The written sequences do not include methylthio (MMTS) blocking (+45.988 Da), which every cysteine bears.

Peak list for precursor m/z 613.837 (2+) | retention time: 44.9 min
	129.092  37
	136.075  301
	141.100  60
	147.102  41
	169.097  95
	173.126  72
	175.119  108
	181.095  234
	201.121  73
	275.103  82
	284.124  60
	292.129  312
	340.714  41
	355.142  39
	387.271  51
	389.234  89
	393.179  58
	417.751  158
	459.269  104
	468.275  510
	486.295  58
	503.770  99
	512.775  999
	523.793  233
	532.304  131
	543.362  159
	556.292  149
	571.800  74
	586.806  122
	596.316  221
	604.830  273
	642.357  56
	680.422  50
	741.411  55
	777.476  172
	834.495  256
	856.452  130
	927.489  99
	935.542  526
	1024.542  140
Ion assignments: Y immonium (136.08), y(1) (175.12), b(2)-NH3 (275.10), b(2) (292.13), y(6)^2 (340.71), y(3) (387.27), b(3) (393.18), y(8)^2 (417.75), y(9)-H2O^2 (459.27), y(9)^2 (468.28), y(10)-NH3^2 (523.79), y(10)^2 (532.30), y(5) (543.36), precursor-H2O^2 (604.83), y(6) (680.42), y(7) (777.48), y(8) (834.50), y(9) (935.54)
Best candidate: YQTGPHGVVIR
Confidence in the match: firm
Theoretical neutral mass: 1225.6568 Da
Matched intensity: 54%
Bonds covered: 8 of 10
Protein: ML domain-containing protein (HPBE_LOCUS20983, A0A183GF33)
Species: Heligmosomoides polygyrus
Precursor neutral mass: 1225.659 Da
Order not fixed by the main ion series: G7-V8, V9-I10

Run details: The sample is from Heligmosomoides polygyrus bakeri. Sample details: material: excretory-secretory products; time: L4 stage (6 days post infection). The peptides result from digestion with trypsin. The mass spectrometer was LTQ Orbitrap Elite.